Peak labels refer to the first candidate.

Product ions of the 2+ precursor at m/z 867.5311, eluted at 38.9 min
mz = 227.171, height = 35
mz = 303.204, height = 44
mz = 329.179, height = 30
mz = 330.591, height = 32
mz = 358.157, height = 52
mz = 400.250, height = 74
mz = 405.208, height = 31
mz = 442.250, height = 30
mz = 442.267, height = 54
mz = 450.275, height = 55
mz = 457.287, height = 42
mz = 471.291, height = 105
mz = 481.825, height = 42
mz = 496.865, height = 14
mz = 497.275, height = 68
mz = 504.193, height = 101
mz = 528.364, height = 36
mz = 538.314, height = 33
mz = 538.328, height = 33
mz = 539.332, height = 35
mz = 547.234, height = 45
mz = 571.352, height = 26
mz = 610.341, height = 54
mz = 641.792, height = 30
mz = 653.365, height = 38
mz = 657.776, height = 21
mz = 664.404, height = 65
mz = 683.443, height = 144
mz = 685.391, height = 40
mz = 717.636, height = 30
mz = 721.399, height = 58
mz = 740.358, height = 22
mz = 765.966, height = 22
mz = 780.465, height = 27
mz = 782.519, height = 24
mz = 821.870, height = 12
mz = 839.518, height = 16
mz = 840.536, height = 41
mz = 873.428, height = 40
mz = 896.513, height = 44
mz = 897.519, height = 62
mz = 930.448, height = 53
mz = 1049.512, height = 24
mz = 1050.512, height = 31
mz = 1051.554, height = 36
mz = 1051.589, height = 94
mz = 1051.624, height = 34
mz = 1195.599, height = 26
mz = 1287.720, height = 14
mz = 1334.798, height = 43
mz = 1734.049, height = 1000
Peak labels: y3 at 303.204; y4 at 400.250; y5 at 471.291; y8 at 782.519; b2 at 227.171; b4 at 442.267; b6 at 683.443; b10 at 1051.624; b13 at 1334.798; b15++ at 765.966; b5-NH3 at 538.328; prec at 1734.049
Putative IDs: {"LLSQLKPN[Deamidated]GVLVAPVGK": 0.80}

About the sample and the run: The sample was obtained from Caulobacter vibrioides NA1000. The sample: strain: NA1000; medium: PYE. Digestion of the proteins employed trypsin. Which instrument? timsTOF Pro.